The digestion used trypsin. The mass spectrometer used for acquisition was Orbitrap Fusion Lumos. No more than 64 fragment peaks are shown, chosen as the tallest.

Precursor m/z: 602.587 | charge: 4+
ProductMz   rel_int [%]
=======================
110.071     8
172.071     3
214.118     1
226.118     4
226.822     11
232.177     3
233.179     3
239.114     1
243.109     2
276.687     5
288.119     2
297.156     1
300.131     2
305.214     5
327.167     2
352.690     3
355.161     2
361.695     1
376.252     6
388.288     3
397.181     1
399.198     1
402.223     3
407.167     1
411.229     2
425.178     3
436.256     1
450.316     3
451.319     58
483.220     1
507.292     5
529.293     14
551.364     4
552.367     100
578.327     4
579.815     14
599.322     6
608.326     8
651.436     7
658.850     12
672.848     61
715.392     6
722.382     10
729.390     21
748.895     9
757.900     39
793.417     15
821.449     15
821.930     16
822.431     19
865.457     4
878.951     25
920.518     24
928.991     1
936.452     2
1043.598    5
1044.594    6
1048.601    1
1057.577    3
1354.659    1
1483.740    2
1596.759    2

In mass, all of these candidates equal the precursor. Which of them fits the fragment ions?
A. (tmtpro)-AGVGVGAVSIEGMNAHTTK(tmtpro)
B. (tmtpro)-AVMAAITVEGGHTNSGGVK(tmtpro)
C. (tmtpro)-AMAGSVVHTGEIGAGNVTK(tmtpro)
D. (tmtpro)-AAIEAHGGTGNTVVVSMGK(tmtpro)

C, i.e. (tmtpro)-AMAGSVVHTGEIGAGNVTK(tmtpro).

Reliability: 99%
Fragment assignments:
  552.367 y2
  672.848 b11++
  451.319 y1
  757.900 b13++
  878.951 b16++
  920.518 b7
  729.390 b12++
  822.431 b15++ isotope
  821.930 b15++
  821.449 b6
  793.417 b14++
  529.293 b8++
  579.815 b9++
  722.382 b5
  748.895 b13-H2O++
  110.071 imm(H)
  608.326 b10++
  651.436 y3
  599.322 b10-H2O++
  376.252 b1
  507.292 b2
  276.687 y2++
  305.214 whole tag
  578.327 b3
  1057.577 b8
  172.071 internal GN
  425.178 internal HTGE
  243.109 internal AGN
  300.131 internal GAGN
  288.119 internal TGE
  239.114 internal HT
  214.118 internal NV